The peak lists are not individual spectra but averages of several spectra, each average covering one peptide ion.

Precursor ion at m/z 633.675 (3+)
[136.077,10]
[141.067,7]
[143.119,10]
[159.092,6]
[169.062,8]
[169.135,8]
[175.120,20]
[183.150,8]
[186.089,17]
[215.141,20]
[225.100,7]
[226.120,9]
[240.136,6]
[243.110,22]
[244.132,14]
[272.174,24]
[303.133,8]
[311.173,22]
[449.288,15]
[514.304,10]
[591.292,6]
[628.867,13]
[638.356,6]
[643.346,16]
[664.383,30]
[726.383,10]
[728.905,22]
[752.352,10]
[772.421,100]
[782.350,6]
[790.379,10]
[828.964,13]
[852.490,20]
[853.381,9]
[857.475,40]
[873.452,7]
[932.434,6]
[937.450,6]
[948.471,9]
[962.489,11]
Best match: ANGLSEAMLDRLALTPAR (high, 90%)
Formula: C80H139N25O26S | Protein: Gamma-glutamyl phosphate reductase (proA, P07004) | Location: 55-72
Peak assignments:
[136.077,10] [?]
[141.067,7] [?]
[143.119,10] [?]
[159.092,6] [?]
[169.062,8] [b2-NH3]
[169.135,8] [?]
[175.120,20] [y1]
[183.150,8] [?]
[186.089,17] [b2]
[215.141,20] [int. LT]
[225.100,7] [b3-H2O]
[226.120,9] [?]
[240.136,6] [?]
[243.110,22] [b3]
[244.132,14] [?]
[272.174,24] [?]
[303.133,8] [?]
[311.173,22] [?]
[449.288,15] [y8++]
[514.304,10] [?]
[591.292,6] [?]
[628.867,13] [y11++]
[638.356,6] [?]
[643.346,16] [?]
[664.383,30] [y12++]
[726.383,10] [?]
[728.905,22] [y13++]
[752.352,10] [?]
[772.421,100] [y14++]
[782.350,6] [?]
[790.379,10] [?]
[828.964,13] [y15++]
[852.490,20] [?]
[853.381,9] [?]
[857.475,40] [y16++]
[873.452,7] [?]
[932.434,6] [?]
[937.450,6] [?]
[948.471,9] [?]
[962.489,11] [?]

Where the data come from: The biological material was derived from Escherichia coli. Method used for fragmentation: HCD.